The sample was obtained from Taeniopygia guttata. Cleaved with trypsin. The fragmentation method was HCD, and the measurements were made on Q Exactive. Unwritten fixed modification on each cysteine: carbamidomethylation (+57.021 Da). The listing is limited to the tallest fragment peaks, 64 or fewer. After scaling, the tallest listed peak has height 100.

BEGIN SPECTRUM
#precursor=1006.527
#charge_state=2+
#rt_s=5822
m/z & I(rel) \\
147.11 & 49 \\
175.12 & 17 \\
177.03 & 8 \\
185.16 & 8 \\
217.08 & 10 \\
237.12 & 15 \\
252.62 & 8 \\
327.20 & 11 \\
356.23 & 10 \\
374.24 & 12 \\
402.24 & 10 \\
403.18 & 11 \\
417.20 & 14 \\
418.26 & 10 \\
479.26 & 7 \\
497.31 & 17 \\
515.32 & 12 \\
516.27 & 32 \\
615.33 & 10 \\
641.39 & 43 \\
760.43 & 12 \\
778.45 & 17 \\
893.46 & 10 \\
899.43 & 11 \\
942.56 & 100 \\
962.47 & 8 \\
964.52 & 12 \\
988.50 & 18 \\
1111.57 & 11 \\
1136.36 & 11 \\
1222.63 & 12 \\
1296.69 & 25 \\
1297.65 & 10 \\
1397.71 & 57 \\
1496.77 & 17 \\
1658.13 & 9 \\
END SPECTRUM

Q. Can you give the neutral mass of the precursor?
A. 2011.039 Da [(m/z − 1.00728) × 2].

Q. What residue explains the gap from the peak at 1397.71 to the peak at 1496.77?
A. A gap of 99.06 fits valine (V), residue mass 99.07.

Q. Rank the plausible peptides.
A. VSSELVTGQFADHPAVQVK
Probability: 0.99
Close rivals: none

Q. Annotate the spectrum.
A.
y1	147.11
internal SE	217.08
internal VQV	327.20
y3-18	356.23
y3	374.24
b4	403.18
internal SSEL	417.20
b5	516.27
b6	615.33
y6	641.39
y7	778.45
y9	964.52
y10	1111.57
y11-17	1222.63
y12	1296.69
y13	1397.71
y14	1496.77